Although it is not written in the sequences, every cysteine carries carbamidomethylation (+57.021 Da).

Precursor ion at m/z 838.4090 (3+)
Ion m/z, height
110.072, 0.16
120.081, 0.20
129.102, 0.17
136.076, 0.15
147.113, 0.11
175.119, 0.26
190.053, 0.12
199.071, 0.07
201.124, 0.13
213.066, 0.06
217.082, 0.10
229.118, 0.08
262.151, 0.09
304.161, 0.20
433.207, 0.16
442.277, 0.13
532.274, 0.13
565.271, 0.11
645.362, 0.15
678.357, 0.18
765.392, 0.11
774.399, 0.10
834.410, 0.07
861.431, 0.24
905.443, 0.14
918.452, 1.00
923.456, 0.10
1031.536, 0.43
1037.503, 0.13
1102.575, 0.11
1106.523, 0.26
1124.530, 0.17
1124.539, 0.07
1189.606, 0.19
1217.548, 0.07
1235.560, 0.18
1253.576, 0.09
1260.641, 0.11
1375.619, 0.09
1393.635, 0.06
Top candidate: DIAHQLSSANSEASALGSELVEER 99%
Modified residues: none
Elemental formula: C103H169N31O42
Monoisotopic mass: 2512.2041 Da
Share of listed intensity explained: 81%
Bond coverage: 19 of 23
Residues the ladder does not order: D1-I2, A3-Q5, S8-A9
Peak labels:
175.119,y1+
304.161,y2+
433.207,y3+
532.274,y4+
645.362,y5+
774.399,y6+
861.431,y7+
918.452,y8+
1031.536,y9+
1102.575,y10+
1189.606,y11+
1260.641,y12+
229.118,b2+
565.271,b5+
678.357,b6+
765.392,b7+
923.456,b9+
1037.503,b10+
1124.530,b11+
1253.576,b12+
834.410,b8-H2O+
905.443,b9-H2O+
1106.523,b11-H2O+
1235.560,b12-H2O+
1393.635,b14-H2O+
201.124,a2+
199.071,int SE-H2O
217.082,int SE
110.072,imm(H)

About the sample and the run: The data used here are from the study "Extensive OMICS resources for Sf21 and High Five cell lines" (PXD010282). Organisms in this study: Spodoptera frugiperda and Trichoplusia ni. Recorded for this sample: strain: Sf21; material: cells; extract: tryptic peptides, high pH reversed-phase prefractionated; method: MaxQuant Andromeda peak list, HCD FTMS. Digested with trypsin. Note that fragments of known charge are reported as if singly charged.